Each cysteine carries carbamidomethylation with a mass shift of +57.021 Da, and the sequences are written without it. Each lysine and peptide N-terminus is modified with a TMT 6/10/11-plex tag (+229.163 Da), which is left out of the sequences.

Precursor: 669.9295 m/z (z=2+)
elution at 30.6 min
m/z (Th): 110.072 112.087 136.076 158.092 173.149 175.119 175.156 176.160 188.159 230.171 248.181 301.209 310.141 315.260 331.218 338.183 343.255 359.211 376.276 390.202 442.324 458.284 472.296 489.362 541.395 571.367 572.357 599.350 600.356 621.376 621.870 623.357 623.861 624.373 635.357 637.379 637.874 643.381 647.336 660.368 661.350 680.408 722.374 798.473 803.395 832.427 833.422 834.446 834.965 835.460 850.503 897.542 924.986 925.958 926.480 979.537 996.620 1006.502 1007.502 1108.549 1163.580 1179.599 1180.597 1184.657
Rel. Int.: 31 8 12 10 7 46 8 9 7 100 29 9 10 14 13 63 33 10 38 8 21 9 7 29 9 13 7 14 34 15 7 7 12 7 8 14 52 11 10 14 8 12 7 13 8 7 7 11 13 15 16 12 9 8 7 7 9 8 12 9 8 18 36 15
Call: LVVGHDLK
Confidence in the match: secure, 99%
Modifications: only the fixed ones
Monoisotopic mass: 1337.8437 Da
Mass error: +0.6 ppm
Explained intensity: 31%
Source protein: Interferon stimulated exonuclease gene 20 (Isg20, A0A0G2KA38)
Residues: 95-102
Fragment matches:
* 376.276 = y1+
* 489.362 = y2+
* 798.473 = y5+
* 897.542 = y6+
* 996.620 = y7+
* 343.255 = b1+
* 442.324 = b2+
* 541.395 = b3+
* 850.503 = b6+
* 315.260 = a1+
* 110.072 = H immonium
* 230.171 = intact tag

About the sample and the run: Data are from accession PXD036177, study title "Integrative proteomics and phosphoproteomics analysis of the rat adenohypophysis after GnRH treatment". This one is from Rattus norvegicus. Proteins were cut into peptides with trypsin. Setup: Q Exactive HF, HCD.